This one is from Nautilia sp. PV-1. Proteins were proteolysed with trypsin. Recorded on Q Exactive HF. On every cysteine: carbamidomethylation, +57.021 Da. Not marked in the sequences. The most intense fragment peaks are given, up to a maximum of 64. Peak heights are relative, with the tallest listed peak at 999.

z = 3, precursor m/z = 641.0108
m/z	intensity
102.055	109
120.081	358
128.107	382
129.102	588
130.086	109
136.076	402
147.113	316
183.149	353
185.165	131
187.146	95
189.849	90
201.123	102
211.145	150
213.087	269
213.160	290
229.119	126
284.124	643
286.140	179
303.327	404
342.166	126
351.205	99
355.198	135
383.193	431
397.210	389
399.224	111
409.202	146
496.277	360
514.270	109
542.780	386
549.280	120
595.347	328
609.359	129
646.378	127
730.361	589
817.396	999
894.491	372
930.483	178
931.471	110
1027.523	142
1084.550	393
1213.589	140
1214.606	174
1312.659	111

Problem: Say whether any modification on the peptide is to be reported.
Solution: Nope.

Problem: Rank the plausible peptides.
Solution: IPDAVIVEGPLSGGHQGFK (prob. 0.99)

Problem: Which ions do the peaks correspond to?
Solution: 147.113 is y1, 351.205 is y3, 730.361 is y7, 817.396 is y8, 409.202 is y8++, 930.483 is y9, 1027.523 is y10, 514.270 is y10++, 1084.550 is y11, 542.780 is y11++, 1213.589 is y12, 1312.659 is y13, 211.145 is b2, 397.210 is b4, 496.277 is b5, 609.359 is b6, 894.491 is b9, 129.102 is y1-H2O, 130.086 is y1-NH3, 183.149 is a2, 185.165 is internal-VI-CO, 201.123 is internal-LS, 213.087 is internal-PD, 213.160 is internal-VI, 229.119 is internal-VE, 284.124 is internal-PDA, 286.140 is internal-DAV, 355.198 is internal-GPLS, 383.193 is internal-PDAV, 399.224 is internal-DAVI, 549.280 is internal-PLSGGH, 595.347 is internal-PDAVIV, 102.055 is Imm-E, 120.081 is Imm-F

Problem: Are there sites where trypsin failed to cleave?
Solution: No, none.

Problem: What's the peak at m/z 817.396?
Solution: The m/z 817.396 peak is y8, meaning the last 8 residues (SGGHQGFK), charge 1+.

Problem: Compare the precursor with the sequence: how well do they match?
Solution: The calculated value is m/z 641.0108, and the resulting error is 0.0 ppm.

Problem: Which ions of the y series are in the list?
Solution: y1, y3, y7, y8, y9, y10, y11, y12 and y13.